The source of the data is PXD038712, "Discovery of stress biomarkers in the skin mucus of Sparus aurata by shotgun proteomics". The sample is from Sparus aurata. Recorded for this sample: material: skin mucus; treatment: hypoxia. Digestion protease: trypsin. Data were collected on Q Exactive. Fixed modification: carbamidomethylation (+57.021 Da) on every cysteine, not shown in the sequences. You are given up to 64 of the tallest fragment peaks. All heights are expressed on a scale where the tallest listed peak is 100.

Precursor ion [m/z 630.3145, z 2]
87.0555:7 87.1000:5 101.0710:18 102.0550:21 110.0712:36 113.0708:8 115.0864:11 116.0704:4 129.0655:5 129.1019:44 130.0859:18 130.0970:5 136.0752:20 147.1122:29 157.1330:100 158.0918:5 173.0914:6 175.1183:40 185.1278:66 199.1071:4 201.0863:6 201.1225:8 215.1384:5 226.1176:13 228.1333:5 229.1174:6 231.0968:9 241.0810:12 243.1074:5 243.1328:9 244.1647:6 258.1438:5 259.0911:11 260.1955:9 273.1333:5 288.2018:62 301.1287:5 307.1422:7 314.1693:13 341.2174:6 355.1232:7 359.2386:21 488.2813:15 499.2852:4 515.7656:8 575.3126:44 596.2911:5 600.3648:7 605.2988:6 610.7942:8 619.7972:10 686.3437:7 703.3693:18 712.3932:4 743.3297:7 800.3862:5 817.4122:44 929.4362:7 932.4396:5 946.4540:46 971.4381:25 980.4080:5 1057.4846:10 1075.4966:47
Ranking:
* ALEENQSEALR (prob. 99%)
Molecular formula: C51H86N16O21
Matched intensity: 64%
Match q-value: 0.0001
Protein: GRIP and coiled-coil domain containing 2 (GCC2, A0A671X7U7)
Protein positions: 733-743
Taxon: Sparus aurata
Measured neutral mass: 1258.614 Da
Stretches of unproven order: A1-L2
Fragment matches: {"y1": 175.1183, "y2": 288.2018, "y3": 359.2386, "y4": 488.2813, "y5": 575.3126, "y6": 703.3693, "y7": 817.4122, "y8": 946.4540, "y9": 1075.4966, "b2": 185.1278, "b3": 314.1693, "y1-NH3": 158.0918, "y6-NH3": 686.3437, "y7-NH3": 800.3862, "y8-NH3": 929.4362, "y9-H2O": 1057.4846, "a2": 157.1330, "int. EA-CO": 173.0914, "int. EA": 201.0863, "int. LE-CO": 215.1384, "int. EE-CO": 231.0968, "int. EE-H2O": 241.0810, "int. NQ": 243.1074, "int. LE": 243.1328, "int. EE": 259.0911, "imm N": 87.0555, "imm Q": 101.0710, "imm E": 102.0550}